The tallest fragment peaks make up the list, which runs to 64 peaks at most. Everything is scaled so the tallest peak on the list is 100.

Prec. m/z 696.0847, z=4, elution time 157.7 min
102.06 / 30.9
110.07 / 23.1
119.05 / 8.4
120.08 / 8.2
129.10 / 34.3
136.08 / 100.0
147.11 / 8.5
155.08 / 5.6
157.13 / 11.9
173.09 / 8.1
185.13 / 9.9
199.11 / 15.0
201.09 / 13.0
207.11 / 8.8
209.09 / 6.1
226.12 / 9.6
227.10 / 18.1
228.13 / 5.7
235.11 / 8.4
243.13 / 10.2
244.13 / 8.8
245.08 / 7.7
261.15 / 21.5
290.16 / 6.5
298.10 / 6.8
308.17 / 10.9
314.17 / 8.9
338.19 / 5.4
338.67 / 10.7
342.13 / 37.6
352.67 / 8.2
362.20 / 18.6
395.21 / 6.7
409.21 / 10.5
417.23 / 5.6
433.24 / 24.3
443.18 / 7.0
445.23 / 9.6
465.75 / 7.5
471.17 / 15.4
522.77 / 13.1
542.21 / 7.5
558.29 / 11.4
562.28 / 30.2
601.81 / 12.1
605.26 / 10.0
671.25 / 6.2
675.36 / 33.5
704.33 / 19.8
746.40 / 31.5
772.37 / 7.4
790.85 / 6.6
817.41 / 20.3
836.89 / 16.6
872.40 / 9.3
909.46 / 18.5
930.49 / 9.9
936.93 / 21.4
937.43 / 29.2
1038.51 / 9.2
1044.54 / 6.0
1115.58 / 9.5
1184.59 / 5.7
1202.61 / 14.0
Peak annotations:
y1	147.11
y2	261.15
y3	362.20
y4	433.24
y5	562.28
y6	675.36
y6(2+)	338.19
y7	746.40
y8	909.46
y9	1038.51
b3	308.17
b4	445.23
b5	605.26
b6	704.33
b6(2+)	352.67
b7	817.41
b7(2+)	409.21
b8	930.49
b8(2+)	465.75
b9	1044.54
b9(2+)	522.77
b10	1115.58
b10(2+)	558.29
b11	1202.61
b11(2+)	601.81
b14(2+)	772.37
b15(2+)	836.89
b16(2+)	872.40
b17(2+)	936.93
y1-H2O	129.10
y2-NH3	244.13
y3-NH3(2+)	173.09
b3-H2O	290.16
b11-H2O	1184.59
a4	417.23
int(AL-CO)	157.13
int(AL)	185.13
int(PE-CO)	199.11
int(EA)	201.09
int(YA-CO)	207.11
int(PE-H2O)	209.09
int(PE)	227.10
int(LN)	228.13
int(YA)	235.11
int(LE)	243.13
int(ED)	245.08
int(HC(cam))	298.10
int(ALE)	314.17
int(PED)	342.13
int(PEDE)	471.17
int(PEDEA)	542.21
int(PEDEAE)	671.25
immonium E	102.06
immonium H	110.07
immonium Y	136.08
b17(2+) isotope	937.43
Sequence: GIHHC(cam)VILNASPEDEAEYALEATNK
Posterior probability: 99%
Modified residues: carbamidomethylation on C5
Theoretical neutral mass: 2780.3076 Da
Precursor error: +0.8 ppm

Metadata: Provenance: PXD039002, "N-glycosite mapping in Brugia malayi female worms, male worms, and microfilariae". Taxon: Brugia malayi. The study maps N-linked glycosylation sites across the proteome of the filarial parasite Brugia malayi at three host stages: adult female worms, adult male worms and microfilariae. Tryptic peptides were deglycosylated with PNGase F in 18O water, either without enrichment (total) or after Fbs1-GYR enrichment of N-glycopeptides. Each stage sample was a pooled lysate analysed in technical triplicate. Experimental condition: material: whole worms; time: adult male; treatment: PNGase F deglycosylation in 18O water; extract: total tryptic peptides (no enrichment). Digested with trypsin. The instrument in this experiment was Q Exactive.